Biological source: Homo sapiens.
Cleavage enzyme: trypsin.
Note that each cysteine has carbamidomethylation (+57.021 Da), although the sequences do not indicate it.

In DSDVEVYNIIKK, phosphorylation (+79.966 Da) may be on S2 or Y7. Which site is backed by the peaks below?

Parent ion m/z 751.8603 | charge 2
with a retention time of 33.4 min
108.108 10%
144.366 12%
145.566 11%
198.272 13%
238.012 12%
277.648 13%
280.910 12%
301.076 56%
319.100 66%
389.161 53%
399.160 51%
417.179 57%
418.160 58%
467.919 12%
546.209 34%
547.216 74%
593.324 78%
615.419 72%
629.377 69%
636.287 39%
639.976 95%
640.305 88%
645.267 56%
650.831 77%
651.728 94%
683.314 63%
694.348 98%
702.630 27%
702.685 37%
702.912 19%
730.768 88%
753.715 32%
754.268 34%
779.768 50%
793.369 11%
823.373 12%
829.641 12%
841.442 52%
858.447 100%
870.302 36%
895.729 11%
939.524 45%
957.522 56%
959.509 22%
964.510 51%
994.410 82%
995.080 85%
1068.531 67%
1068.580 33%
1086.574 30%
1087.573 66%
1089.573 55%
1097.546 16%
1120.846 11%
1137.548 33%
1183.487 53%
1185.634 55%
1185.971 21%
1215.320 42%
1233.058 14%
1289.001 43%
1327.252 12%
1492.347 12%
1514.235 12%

y9++ at 593.324, y10++ at 650.831 and y6 at 858.447 can be matched with the modification on Y7, but not with it on S2. The site of modification is Y7; the peptide is DSDVEVY[Phospho]NIIKK.

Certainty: high, 99%
Interpreted peaks: 615.419 = y5; 858.447 = y6; 957.522 = y7; 1086.574 = y8; 1185.634 = y9; 593.324 = y9++; 650.831 = y10++; 694.348 = y11++; 546.209 = b5; 645.267 = b6; 1068.531 = y8-H2O; 870.302 = b7-H2O